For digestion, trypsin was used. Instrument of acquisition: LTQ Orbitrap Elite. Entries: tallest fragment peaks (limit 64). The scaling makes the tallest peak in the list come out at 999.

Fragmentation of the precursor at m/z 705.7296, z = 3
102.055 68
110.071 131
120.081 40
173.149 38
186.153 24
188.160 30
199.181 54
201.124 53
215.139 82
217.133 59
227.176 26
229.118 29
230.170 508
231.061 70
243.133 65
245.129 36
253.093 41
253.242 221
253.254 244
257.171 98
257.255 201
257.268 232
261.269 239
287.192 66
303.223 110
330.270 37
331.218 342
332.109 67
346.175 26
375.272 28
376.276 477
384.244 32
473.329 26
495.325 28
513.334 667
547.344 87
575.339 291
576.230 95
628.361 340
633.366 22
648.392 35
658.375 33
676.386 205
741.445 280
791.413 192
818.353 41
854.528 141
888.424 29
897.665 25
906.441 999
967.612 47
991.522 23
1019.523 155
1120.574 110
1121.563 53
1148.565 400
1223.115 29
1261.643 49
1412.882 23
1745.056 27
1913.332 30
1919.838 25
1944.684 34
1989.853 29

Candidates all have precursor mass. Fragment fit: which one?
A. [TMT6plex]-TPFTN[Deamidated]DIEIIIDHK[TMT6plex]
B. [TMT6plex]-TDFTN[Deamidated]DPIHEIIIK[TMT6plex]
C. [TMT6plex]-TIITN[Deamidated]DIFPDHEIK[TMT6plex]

Chosen: A ([TMT6plex]-TPFTN[Deamidated]DIEIIIDHK[TMT6plex]).

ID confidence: 99%
Peak annotations: 376.276 [y1], 513.334 [y2], 257.171 [y2(2+)], 628.361 [y3], 741.445 [y4], 854.528 [y5], 967.612 [y6], 331.218 [b1], 575.339 [b3], 676.386 [b4], 791.413 [b5], 906.441 [b6], 1019.523 [b7], 1148.565 [b8], 1261.643 [b9], 495.325 [y2-H2O], 658.375 [b4-H2O], 888.424 [b6-H2O], 303.223 [a1], 547.344 [a3], 648.392 [a4], 1120.574 [a8], 199.181 [internal II-CO], 201.124 [internal DI-CO], 215.139 [internal IE-CO], 217.133 [internal PF-CO], 227.176 [internal II], 229.118 [internal DI], 231.061 [internal N[Deamidated]D], 243.133 [internal IE], 245.129 [internal PF], 253.093 [internal DH], 332.109 [internal TN[Deamidated]D], 346.175 [internal PFT], 576.230 [internal PFTN[Deamidated]D], 102.055 [immonium E], 110.071 [immonium H], 120.081 [immonium F], 230.170 [tag ion]